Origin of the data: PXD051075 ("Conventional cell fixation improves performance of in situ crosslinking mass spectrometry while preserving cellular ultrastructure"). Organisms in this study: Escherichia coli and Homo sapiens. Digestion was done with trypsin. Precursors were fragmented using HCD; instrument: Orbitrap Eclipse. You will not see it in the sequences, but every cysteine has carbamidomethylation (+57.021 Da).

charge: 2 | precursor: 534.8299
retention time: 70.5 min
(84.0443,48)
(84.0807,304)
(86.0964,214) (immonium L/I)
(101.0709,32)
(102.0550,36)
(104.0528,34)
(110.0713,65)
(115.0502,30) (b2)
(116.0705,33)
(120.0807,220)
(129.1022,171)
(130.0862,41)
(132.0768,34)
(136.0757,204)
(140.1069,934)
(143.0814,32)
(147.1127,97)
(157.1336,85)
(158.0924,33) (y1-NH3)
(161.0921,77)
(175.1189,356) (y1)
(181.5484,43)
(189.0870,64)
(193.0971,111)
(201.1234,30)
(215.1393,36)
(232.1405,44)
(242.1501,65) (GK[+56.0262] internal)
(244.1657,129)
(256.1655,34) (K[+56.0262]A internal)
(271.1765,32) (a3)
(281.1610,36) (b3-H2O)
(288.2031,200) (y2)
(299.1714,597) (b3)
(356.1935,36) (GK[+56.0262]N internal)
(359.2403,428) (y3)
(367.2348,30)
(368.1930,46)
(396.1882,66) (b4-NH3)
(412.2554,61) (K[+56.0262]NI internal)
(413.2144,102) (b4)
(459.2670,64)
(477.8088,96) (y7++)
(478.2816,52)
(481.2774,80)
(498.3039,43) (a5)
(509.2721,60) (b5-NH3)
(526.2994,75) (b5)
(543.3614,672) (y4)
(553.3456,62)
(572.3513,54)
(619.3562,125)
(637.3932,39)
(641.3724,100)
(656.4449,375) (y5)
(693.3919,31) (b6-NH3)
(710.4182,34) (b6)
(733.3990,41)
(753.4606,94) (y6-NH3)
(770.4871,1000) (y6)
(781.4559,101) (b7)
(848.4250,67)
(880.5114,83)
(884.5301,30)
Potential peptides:
  GGK[+56.0262]NIK[+56.0262]ALR [0.90]
Modified residues: propionylation on K3 and propionylation on K6
Elemental formula: C47H85N15O13
Monoisotopic mass: 1067.6451 Da
Intensity explained: 56%
Cleavages seen: 7 of 8
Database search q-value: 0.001
Protein match: Heterogeneous nuclear ribonucleoprotein K (HNRNPK, P61978)
Position in protein: 61-69
Observed mass: 1067.645 Da